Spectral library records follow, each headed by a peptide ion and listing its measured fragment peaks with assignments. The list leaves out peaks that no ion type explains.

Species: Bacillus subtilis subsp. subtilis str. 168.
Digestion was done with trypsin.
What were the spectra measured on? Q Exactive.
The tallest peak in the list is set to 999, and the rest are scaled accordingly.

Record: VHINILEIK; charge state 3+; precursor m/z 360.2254
110.07; 302 imm. H
129.10; 515 y1-H2O
130.09; 687 y1-NH3
147.11; 999 y1
209.14; 87 a2
215.14; 383 LE-CO internal
237.13; 942 b2
243.13; 312 LE internal
260.20; 589 y2
350.22; 408 b3
365.20; 123 HIN internal
371.23; 837 y3-H2O
389.24; 310 y3
464.26; 865 b4
502.32; 277 y4
549.35; 62 a5
577.35; 219 b5
Probability: 0.99

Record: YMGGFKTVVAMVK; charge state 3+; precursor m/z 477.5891
101.11; 20 imm. K
104.05; 160 imm. M
120.08; 356 imm. F
129.10; 698 y1-H2O
130.09; 202 y1-NH3
136.08; 999 imm. Y
147.11; 358 y1
246.09; 42 MGG internal
246.18; 148 y2
267.12; 446 a2
295.11; 26 b2
302.15; 42 VAM internal
371.23; 33 TVVA internal
377.22; 65 y3
448.26; 64 y4
547.33; 62 y5
646.40; 39 y6
747.44; 103 y7
Probability: 0.99

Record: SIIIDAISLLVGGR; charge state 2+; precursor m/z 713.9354
173.13; 785 a2
201.12; 999 b2
289.16; 260 y3
314.21; 376 b3
342.20; 185 IID internal
388.23; 83 y4
501.31; 167 y5
701.43; 536 y7
814.51; 92 y8
885.55; 163 y9
1000.58; 802 y10
1113.66; 340 y11
Probability: 0.99